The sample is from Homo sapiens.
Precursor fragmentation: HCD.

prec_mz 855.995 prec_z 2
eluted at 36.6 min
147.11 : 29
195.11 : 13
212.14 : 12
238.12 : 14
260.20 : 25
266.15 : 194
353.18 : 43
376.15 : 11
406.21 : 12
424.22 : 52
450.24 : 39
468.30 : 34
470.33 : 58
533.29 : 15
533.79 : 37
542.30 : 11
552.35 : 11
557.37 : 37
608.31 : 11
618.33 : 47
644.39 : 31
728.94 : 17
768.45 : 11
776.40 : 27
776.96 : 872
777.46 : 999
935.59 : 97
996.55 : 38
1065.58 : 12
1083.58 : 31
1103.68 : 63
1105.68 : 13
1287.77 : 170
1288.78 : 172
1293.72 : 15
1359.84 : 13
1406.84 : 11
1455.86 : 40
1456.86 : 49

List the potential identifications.
ASPPAPSPAPPAISPIIK
ID confidence: confident, 99%

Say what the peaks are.
  147.11 y(1)
  260.20 y(2)
  470.33 y(4)
  557.37 y(5)
  935.59 y(9)
  468.30 y(9)++
  1103.68 y(11)
  1287.77 y(13)
  644.39 y(13)++
  1455.86 y(15)
  776.96 y(16)++
  353.18 b(4)
  424.22 b(5)
  608.31 b(7)
  776.40 b(9)
  768.45 y(16)-NH3++
  238.12 b(3)-H2O
  406.21 b(5)-H2O
  195.11 int. PP
  266.15 int. PPA
  450.24 int. PPAPS
  777.46 y(16)++ isotope
  1288.78 y(13) isotope
  1456.86 y(15) isotope

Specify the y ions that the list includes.
y1, y2, y4, y5, y9, y11, y13, y15 and y16.

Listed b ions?
b4, b5, b7 and b9.